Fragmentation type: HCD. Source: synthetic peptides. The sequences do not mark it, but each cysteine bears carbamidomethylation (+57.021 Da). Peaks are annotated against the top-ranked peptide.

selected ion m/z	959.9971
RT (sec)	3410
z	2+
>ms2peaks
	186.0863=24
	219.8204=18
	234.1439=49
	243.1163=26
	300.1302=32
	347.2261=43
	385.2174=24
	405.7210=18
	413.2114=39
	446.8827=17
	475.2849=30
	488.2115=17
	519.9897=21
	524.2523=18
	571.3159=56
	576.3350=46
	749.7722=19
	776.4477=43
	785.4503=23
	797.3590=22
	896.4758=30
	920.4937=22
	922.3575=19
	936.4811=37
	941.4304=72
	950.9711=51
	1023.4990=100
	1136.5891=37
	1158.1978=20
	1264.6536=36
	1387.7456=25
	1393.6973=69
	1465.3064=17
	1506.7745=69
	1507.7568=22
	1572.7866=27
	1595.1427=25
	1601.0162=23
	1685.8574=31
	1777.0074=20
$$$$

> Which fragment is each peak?
234.1439 [y2 +SK] | 347.2261 [y3 +L] | 475.2849 [y4 +Q] | 576.3350 [y5 +T] | 776.4477 [y7 +SI] | 936.4811 [y8 +C] | 1023.4990 [y9 +S] | 1136.5891 [y10 +L] | 1264.6536 [y11 +Q] | 1393.6973 [y12 +E] | 1506.7745 [y13 +L] | 186.0863 [b2 +NA] | 300.1302 [b3 +N] | 413.2114 [b4 +I] | 896.4758 [b8] | 1572.7866 [b14] | 1685.8574 [b15 +L] | 385.2174 [a4]

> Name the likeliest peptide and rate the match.
NANILEQLSCSITQLSK, 0.99

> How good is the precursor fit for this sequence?
m/z (calc) = 959.9988; error = -1.7 ppm.

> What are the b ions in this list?
b2, b3, b4, b8, b14 and b15.

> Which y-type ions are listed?
y2, y3, y4, y5, y7, y8, y9, y10, y11, y12 and y13.

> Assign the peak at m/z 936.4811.
That's y8 at m/z 936.4811, in other words the last 8 residues (CSITQLSK), charge 1+.